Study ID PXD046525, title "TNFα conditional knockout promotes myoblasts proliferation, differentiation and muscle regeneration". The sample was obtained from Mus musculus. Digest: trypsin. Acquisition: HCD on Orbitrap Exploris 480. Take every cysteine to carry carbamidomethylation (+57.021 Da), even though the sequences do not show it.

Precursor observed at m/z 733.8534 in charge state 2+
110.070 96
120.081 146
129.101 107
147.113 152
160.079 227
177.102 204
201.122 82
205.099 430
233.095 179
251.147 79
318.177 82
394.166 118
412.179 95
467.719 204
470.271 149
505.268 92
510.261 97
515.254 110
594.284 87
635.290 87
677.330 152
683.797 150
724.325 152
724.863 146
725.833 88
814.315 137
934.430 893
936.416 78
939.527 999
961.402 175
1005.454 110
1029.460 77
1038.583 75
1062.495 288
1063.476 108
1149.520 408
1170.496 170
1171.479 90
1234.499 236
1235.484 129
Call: GFLSGAPQDCSSLK
Confidence: very strong
Elemental formula: C62H99N17O22S | Calculated mass: 1465.6871 Da | Observed mass: 1465.692 Da | Order not fixed by the main ion series: G1-F2, P7-D9, C10-L13
Peak assignments:
mz,ion
120.081,imm F
129.101,y(1)-18
147.113,y(1)
177.102,a(2)
201.122,internal LS
205.099,b(2)
318.177,b(3)
467.719,y(8)^2+
515.254,b(6)-18
594.284,y(5)
934.430,y(8)
1005.454,y(9)
1062.495,y(10)
1149.520,y(11)